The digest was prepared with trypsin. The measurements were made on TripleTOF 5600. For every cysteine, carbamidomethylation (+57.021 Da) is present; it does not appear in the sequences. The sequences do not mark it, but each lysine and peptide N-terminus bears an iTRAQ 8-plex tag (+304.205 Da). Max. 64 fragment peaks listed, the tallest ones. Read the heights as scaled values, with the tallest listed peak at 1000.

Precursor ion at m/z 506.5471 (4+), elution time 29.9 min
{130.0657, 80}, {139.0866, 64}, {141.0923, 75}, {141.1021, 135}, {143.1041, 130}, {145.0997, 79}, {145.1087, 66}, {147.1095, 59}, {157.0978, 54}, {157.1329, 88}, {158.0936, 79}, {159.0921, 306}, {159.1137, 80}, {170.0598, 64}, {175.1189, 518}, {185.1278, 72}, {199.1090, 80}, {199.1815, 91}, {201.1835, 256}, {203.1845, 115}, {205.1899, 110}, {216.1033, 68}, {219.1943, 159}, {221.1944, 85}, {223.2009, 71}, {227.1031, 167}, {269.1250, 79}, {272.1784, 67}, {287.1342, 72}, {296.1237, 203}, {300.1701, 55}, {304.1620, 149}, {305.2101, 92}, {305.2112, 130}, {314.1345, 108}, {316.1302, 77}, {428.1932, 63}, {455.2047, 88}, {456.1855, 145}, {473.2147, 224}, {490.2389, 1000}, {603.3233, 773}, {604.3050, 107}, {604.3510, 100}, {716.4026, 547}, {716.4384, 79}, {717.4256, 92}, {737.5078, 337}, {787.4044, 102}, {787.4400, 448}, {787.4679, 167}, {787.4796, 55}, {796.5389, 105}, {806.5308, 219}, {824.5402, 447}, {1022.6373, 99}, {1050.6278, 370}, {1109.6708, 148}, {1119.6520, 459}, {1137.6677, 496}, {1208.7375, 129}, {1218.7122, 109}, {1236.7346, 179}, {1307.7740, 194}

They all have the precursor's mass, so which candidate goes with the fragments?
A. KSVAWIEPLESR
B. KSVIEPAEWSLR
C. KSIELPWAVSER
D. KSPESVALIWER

Option D. Number of matched b and y ions: 3 for A, 3 for B, 4 for C and 12 for D.

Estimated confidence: very strong
Assigned peaks:
internal-AL-CO	157.1329
y1-NH3	158.0936
immonium W	159.0921
y1	175.1189
internal-AL	185.1278
internal-PE-CO	199.1090
internal-PE	227.1031
y2-NH3	287.1342
internal-SPE-H2O	296.1237
internal-IW	300.1701
y2	304.1620
whole tag	305.2112
internal-SPE	314.1345
internal-WE	316.1302
y3-NH3	473.2147
y3	490.2389
y4	603.3233
y5	716.4026
b1	737.5078
y6	787.4400
a2	796.5389
b2-H2O	806.5308
b2	824.5402
a4	1022.6373
b4	1050.6278
a5	1109.6708
b5-H2O	1119.6520
b5	1137.6677
a6	1208.7375
b6-H2O	1218.7122
b6	1236.7346
b7	1307.7740